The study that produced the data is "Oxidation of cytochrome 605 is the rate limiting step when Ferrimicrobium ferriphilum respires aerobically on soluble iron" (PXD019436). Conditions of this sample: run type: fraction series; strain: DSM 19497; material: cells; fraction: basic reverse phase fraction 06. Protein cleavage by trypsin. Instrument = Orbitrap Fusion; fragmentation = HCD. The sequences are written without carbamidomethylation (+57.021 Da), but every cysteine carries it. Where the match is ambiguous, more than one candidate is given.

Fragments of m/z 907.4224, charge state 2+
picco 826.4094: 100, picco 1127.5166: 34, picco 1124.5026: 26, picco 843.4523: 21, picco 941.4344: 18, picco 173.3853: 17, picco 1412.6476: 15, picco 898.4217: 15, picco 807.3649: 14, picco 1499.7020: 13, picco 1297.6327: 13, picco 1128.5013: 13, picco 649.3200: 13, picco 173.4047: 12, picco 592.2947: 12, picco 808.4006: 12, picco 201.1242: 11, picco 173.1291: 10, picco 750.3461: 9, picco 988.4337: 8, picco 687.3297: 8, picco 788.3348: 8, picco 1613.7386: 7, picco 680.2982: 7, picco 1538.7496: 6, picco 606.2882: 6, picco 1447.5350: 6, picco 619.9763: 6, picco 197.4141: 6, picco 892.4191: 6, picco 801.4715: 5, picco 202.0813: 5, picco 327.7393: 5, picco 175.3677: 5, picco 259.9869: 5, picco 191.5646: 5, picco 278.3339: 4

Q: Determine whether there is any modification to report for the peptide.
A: Yes. Modification list: deamidation on N5 and deamidation on Q13.

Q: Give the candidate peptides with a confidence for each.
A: SLNSN(deam)GLWDPHGQ(deam)TASK
Chance of being right: 99%
Other candidates: none found

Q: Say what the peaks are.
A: 173.1291 -> a2; 201.1242 -> b2; 202.0813 -> int NS; 592.2947 -> y6; 649.3200 -> y12++; 687.3297 -> b7; 750.3461 -> y14++; 807.3649 -> y15++; 808.4006 -> y8-H2O; 826.4094 -> y8; 898.4217 -> precursor-H2O++; 941.4344 -> y9; 988.4337 -> b9; 1127.5166 -> y10; 1297.6327 -> y12; 1412.6476 -> y13; 1499.7020 -> y14; 1613.7386 -> y15

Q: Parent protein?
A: Cytochrome aa3 subunit 3 (FEAC_24980, A0A0D8FRA8), residues 55 to 71.